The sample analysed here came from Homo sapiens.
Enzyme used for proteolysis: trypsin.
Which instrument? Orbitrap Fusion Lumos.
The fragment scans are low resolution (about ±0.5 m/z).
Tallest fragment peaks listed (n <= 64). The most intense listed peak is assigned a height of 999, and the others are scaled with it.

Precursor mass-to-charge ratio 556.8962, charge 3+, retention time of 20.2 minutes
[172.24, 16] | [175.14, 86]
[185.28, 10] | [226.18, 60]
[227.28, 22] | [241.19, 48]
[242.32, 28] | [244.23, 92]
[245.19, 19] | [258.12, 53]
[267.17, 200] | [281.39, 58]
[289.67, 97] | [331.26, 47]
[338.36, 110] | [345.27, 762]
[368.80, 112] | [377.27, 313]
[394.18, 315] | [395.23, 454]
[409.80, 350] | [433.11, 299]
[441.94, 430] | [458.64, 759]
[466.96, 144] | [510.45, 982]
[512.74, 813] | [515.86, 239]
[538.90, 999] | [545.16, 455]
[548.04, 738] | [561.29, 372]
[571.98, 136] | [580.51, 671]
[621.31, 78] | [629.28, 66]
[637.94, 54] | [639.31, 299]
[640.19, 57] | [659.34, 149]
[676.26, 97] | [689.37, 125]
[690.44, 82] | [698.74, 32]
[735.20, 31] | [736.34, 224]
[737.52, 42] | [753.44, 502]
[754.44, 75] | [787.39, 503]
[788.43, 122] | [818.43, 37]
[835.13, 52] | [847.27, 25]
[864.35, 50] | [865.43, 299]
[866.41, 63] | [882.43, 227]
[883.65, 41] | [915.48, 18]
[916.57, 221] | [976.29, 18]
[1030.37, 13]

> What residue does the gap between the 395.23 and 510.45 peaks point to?
Measured gap 115.22 versus residue mass 115.03: a match to aspartate (D).

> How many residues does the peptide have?
Its length is 11 residues.

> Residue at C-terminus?
The residue is arginine (R).

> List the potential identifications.
[+229.1629]-DS[+79.9663]FQENEDGYR
Assignment confidence: confident
Competing matches: none

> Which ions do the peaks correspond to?
175.14 is y1+, 338.36 is y2+, 345.27 is b1+, 377.27 is y6++ or y3-H2O+, 395.23 is y3+, 409.80 is b5-H3PO4++, 441.94 is y7++, 458.64 is b5++, 466.96 is b6-H3PO4++, 510.45 is y4+, 515.86 is b6++, 561.29 is b3-H3PO4+, 580.51 is b7++, 621.31 is y5-H2O+, 637.94 is b8++, 639.31 is y5+, 640.19 is y5+ iso1, 659.34 is b3+, 689.37 is b4-H3PO4+, 698.74 is b10-H3PO4++, 736.34 is y6-NH3+, 737.52 is y6-NH3+ iso1, 753.44 is y6+, 754.44 is y6+ iso1, 787.39 is b4+, 788.43 is b4+ iso1, 818.43 is b5-H3PO4+, 865.43 is y7-NH3+, 866.41 is y7-NH3+ iso1, 882.43 is y7+, 916.57 is b5+, 1030.37 is b6+

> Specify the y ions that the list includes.
y1, y2, y3, y4, y5, y6 and y7.